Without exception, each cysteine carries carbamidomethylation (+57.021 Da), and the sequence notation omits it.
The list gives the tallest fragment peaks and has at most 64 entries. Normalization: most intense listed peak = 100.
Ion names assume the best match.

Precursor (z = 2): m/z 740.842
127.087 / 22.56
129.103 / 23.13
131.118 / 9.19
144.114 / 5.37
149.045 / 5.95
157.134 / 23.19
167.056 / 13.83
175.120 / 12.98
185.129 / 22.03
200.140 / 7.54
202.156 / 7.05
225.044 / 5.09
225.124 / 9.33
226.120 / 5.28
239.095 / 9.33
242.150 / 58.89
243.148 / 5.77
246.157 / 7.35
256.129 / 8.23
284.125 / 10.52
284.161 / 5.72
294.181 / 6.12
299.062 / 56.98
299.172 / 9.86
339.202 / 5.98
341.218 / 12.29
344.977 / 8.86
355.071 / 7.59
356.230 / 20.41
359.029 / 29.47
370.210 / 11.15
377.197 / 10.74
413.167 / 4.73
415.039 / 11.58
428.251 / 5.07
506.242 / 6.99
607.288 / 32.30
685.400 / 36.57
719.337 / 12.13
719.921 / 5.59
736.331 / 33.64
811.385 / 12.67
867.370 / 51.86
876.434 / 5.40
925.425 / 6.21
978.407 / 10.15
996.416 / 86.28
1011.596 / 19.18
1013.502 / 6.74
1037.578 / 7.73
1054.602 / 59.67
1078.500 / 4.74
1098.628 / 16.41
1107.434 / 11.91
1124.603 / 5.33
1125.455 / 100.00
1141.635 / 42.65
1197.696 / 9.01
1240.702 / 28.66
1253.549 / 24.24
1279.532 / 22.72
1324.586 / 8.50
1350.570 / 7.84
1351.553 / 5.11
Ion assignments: 175.12 (y1), 246.16 (y2), 377.20 (y3), 506.24 (y4), 607.29 (y5), 736.33 (y6), 867.37 (y7), 996.42 (y8), 1125.46 (y9), 185.13 (b2), 356.23 (b3), 978.41 (y8-H2O), 1279.53 (y10-NH3), 1350.57 (y11-NH3), 339.20 (b3-NH3), 157.13 (a2)
Top hit: IAK[+43.0058]EEMETEMAR - probable, 90%
Chemical formula: C59H101N17O23S2 | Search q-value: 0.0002 | Source protein: Cysteine desulfurase IscS (iscS, A0AA42QW76) | Observed mass: 1479.669 Da

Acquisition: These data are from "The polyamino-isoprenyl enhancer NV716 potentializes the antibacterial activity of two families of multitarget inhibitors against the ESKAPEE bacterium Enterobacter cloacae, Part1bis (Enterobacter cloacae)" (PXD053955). Species: Enterobacter cloacae. Recorded for this sample: strain: ATCC 23355; material: cell lysate; extract: streptavidin enrichment of click-labelled proteins. Proteolysis was carried out with trypsin. Which instrument? Q Exactive Plus. The software merged each recognised isotope cluster into one peak at charge 1.